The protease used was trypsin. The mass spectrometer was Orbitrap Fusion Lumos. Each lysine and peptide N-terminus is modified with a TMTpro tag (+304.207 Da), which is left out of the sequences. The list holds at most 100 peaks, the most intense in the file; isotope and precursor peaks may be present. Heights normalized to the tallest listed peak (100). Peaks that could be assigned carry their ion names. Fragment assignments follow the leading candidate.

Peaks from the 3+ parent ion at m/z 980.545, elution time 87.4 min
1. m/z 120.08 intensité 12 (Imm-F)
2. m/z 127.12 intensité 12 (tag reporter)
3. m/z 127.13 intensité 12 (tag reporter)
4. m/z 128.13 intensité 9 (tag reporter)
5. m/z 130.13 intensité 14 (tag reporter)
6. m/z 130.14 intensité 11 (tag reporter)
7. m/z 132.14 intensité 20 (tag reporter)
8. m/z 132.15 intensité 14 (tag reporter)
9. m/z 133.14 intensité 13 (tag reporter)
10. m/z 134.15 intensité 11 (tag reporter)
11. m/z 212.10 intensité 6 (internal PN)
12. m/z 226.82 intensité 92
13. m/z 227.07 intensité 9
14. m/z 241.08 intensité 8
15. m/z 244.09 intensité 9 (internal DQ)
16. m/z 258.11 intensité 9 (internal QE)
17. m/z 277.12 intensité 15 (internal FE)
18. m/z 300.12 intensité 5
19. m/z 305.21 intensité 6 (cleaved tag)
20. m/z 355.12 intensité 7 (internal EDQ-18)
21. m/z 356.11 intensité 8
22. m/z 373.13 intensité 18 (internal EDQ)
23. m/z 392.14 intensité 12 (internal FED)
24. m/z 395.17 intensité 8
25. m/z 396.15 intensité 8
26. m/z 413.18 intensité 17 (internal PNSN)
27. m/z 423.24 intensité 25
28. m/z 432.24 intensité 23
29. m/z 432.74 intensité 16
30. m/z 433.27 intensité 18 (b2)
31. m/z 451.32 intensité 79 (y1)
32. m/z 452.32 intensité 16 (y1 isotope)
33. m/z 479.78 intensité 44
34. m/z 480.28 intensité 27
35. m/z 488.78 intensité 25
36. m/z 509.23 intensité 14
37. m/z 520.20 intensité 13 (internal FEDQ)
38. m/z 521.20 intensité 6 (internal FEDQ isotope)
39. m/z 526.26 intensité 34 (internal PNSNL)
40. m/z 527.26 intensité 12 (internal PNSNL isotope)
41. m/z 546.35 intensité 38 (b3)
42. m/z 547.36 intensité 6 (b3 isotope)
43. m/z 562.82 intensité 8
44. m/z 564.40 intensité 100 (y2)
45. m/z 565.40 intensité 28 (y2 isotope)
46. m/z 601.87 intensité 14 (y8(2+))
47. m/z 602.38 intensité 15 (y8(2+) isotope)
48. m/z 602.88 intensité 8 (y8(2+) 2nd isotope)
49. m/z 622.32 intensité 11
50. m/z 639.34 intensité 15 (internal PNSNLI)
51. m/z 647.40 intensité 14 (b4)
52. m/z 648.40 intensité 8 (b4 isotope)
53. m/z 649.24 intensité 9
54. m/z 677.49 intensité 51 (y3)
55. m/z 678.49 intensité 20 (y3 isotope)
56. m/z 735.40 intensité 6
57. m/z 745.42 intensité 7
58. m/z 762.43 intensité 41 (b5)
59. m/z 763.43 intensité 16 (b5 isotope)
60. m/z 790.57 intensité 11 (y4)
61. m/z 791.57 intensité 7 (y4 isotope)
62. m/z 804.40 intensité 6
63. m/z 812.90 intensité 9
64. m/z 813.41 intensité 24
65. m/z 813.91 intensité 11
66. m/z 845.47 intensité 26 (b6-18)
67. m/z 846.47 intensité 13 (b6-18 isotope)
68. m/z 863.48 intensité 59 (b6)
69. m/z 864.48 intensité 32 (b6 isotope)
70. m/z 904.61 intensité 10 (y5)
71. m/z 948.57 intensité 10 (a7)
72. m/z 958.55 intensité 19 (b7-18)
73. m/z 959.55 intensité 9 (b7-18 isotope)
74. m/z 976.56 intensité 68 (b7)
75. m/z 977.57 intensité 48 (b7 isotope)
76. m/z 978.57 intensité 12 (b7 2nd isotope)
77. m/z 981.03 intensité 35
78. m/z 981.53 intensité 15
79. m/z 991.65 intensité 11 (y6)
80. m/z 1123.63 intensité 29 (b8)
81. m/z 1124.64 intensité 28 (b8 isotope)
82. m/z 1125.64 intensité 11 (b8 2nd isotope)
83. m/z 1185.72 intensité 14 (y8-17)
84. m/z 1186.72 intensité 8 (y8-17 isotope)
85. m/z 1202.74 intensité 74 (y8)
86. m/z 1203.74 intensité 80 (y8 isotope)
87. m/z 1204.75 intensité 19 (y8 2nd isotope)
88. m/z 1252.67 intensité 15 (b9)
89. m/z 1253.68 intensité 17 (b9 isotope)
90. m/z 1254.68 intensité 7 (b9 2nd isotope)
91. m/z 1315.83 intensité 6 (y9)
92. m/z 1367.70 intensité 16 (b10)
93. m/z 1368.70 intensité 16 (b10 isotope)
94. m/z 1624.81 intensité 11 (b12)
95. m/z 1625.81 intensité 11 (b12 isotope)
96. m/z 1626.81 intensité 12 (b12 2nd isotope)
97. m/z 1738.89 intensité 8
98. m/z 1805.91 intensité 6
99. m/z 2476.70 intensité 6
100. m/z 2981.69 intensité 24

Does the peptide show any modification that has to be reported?
None.

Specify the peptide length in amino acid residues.
The peptide has 21 residues.

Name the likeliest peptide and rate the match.
* GAITDTLFEDQEIPNSNLILK | 0.99